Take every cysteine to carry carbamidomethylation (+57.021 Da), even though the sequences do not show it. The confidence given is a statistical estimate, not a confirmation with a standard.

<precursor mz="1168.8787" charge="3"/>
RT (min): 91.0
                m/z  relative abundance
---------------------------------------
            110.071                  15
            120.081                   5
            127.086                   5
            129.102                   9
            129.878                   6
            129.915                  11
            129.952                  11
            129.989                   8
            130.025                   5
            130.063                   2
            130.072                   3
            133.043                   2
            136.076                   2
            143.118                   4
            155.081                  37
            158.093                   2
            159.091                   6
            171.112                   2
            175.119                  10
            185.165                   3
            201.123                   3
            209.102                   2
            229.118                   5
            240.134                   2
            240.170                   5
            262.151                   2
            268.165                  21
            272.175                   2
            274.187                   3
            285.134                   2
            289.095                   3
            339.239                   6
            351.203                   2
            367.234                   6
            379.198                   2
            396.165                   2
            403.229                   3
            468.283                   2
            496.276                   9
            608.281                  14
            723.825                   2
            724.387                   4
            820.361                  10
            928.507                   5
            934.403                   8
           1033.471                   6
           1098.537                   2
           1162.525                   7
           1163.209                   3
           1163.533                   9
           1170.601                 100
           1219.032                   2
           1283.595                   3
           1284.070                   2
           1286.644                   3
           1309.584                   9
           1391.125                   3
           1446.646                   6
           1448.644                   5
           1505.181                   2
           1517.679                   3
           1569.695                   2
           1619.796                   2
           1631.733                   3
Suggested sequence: PGIVEIDSEKFACQWLNAHFEVNPDCSVSR
Conf.: almost certain
Modified residues: only the fixed ones; Molecular formula: C153H230N42O49S2; Theoretical neutral mass: 3503.6238 Da; Explained intensity: 57%; Cleavages seen: 17 of 29; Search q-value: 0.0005; Taxon: Homo sapiens; Measured neutral mass: 3503.614 Da; Order not fixed by the main ion series: P1-G2, S8-L16, P24-D25, C26-V28
Interpreted peaks: 175.119 [y1]; 262.151 [y2]; 608.281 [y5]; 820.361 [y7]; 934.403 [y8]; 1033.471 [y9]; 1162.525 [y10]; 1309.584 [y11]; 1446.646 [y12]; 723.825 [y12++]; 1517.679 [y13]; 1631.733 [y14]; 1391.125 [y23++]; 1448.644 [y24++]; 1505.181 [y25++]; 1569.695 [y26++]; 155.081 [b2]; 268.165 [b3]; 367.234 [b4]; 496.276 [b5]; 724.387 [b7]; 1098.537 [b19++]; 158.093 [y1-NH3]; 127.086 [a2]; 240.170 [a3]; 339.239 [a4]; 468.283 [a5]; 1163.209 [precursor-NH3+++]; 143.118 [internal GI-CO]; 171.112 [internal GI]; 201.123 [internal VE-CO]; 209.102 [internal AH]; 229.118 [internal VE]; 285.134 [internal HF]; 289.095 [internal CQ]; 110.071 [H immonium]; 120.081 [F immonium]; 133.043 [C(cam) immonium]; 159.091 [W immonium]; 1163.533 [precursor-NH3+++ iso1]

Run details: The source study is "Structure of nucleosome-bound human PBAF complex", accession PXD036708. The sample under study is from Homo sapiens. PBAF (expressed in Expi293F cells) mixed 1:1 with acetylated nucleosome plus ADP-BeF3, cross-linked with DSS, acetone precipitated, reduced, alkylated, trypsin digested, C18 desalted; EASY-nLC, Q Exactive DDA, pLink2 analysis. The sample: strain: Expi293F; material: purified recombinant PBAF complex bound to acetylated nucleosome; treatment: DSS cross-linking with ADP-BeF3. Proteolysis: trypsin. Data were collected with HCD fragmentation on Q Exactive.